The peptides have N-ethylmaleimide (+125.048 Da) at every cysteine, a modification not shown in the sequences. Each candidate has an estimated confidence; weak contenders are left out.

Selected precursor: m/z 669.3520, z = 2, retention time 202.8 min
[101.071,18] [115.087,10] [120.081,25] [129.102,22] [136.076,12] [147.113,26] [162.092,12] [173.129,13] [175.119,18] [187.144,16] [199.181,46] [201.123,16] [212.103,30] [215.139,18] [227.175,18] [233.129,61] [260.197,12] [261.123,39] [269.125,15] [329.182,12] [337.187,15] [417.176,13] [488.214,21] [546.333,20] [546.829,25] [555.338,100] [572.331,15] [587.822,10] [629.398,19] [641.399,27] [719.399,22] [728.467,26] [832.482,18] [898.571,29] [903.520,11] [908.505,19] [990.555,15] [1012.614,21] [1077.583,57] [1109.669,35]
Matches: unidentified
Precursor neutral mass: 1336.689 Da

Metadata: Derived from Drosophila melanogaster. The sample: strain: S2R+; material: cells; genotype: control knockdown (lacZ dsRNA). The sample was digested using trypsin. Instrument: Q Exactive Plus; fragmentation: HCD.